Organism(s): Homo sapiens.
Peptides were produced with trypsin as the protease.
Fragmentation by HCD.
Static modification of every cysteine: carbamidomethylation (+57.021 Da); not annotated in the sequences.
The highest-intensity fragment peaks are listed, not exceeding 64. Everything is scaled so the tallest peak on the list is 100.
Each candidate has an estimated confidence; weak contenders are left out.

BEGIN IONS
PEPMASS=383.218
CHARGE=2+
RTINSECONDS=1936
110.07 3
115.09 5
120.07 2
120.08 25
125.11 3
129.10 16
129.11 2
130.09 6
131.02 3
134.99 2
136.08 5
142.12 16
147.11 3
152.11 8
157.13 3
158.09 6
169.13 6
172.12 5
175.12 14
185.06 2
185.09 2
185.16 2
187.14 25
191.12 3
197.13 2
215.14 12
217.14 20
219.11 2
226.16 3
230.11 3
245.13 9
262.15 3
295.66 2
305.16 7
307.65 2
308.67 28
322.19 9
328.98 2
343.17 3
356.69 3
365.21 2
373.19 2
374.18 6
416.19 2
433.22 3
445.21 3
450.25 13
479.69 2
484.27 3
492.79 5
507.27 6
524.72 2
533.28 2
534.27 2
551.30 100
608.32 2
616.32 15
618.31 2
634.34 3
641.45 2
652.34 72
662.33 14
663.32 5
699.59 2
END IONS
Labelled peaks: y1 +R (175.12), y2 +F (322.19), y3 +Q (450.25), y4 +T (551.30), y5 +T (652.34), b2 +LT (215.14), y1-NH3 (158.09), y2-NH3 (305.16), y3-NH3 (433.22), y4-H2O (533.28), y4-NH3 (534.27), y5-H2O (634.34), b2-H2O (197.13), a2 (187.14), TQ internal (230.11), immonium F (120.08)
Candidates:
1) LTTQFR (high, 99%)
Mods: none | Molecular formula: C34H56N10O10 | Monoisotopic mass: 764.4181 Da | Bonds covered: 5 of 5 | Protein: Anoctamin-6 (ANO6, Q4KMQ2) | Organism: Homo sapiens | Observed mass: 764.421 Da